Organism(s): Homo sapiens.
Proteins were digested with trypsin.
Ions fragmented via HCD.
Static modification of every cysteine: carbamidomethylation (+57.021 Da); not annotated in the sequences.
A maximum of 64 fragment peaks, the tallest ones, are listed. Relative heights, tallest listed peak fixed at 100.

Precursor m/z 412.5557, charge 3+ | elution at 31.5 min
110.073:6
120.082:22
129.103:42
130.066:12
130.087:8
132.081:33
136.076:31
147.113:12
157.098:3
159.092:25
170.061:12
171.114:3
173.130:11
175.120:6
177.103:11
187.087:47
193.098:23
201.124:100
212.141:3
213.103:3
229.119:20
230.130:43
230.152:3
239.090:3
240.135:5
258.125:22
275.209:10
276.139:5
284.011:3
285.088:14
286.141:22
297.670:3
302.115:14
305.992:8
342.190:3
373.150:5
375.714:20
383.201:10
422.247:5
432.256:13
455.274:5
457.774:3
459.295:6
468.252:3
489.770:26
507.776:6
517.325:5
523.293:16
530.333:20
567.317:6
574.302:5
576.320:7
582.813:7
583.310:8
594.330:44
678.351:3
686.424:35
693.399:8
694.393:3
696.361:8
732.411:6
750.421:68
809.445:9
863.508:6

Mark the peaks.
750.42 [y7]; 594.33 [y5]; 230.13 [a2]; 129.10 [y1-H2O]; 686.42 [y7-CH4SO]; 489.77 [y9^2]; 159.09 [immonium W]; 286.14 [internal DIG]; 258.13 [b2]; 530.33 [y5-CH4SO]; 375.71 [y7^2]; 523.29 [y4]; 432.26 [y8^2]; 147.11 [y1]; 275.21 [y2]; 583.31 [y10^2 isotope]; 130.09 [y1-NH3]; 693.40 [y6]; 582.81 [y10^2]; 576.32 [y5-H2O]; 459.30 [y4-CH4SO]; 732.41 [y7-H2O]; 863.51 [y8]; 373.15 [b3]; 422.25 [y3]; 574.30 [y10-NH3^2]; 457.77 [y9-CH4SO^2]; 297.67 [y5^2]

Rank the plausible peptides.
#1 AWDIGVATM[Oxidation]KK | high

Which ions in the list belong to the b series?
b2 and b3.

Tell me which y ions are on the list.
y1, y2, y3, y4, y5, y6, y7, y8, y9 and y10.